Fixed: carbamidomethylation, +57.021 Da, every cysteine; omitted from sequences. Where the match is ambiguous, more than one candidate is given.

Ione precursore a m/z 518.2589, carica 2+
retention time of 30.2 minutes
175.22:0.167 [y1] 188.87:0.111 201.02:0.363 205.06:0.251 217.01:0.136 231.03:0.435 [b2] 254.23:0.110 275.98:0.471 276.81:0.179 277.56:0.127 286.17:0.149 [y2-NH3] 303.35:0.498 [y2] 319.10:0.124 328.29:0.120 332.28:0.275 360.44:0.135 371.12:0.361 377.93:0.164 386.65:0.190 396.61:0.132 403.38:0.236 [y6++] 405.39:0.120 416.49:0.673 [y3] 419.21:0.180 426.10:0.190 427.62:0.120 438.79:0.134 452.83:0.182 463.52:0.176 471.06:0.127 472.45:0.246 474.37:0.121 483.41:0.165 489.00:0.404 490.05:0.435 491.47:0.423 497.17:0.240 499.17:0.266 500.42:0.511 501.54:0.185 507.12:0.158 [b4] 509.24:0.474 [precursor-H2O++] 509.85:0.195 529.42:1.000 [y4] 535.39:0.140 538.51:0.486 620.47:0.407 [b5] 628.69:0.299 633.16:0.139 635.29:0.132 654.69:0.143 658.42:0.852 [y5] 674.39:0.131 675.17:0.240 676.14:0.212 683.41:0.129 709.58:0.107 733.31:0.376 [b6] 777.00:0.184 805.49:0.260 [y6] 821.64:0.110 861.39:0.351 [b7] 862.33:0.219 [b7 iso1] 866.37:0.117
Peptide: DDFEIIQR - 99%
Chemical formula: C45H70N12O16; Theoretical neutral mass: 1034.5033 Da; Precursor mass error: -0.0 ppm; Intensity explained: 38%; Protein match: Beta-lactamase superfamily domain protein (ACWI_28220, A0A1F2PFC3); Residues: 195-202; Taxon: Acetobacterium wieringae; Order not shown by the fragments: none

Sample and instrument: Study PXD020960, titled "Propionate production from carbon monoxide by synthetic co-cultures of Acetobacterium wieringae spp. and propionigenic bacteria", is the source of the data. The study's record names Acetobacterium wieringae and Anaerotignum neopropionicum DSM 3847. The proteins had been digested by trypsin. Spectra were acquired by CID fragmentation; the instrument was LTQ Orbitrap. MS2 resolution: low (0.5 m/z tolerance).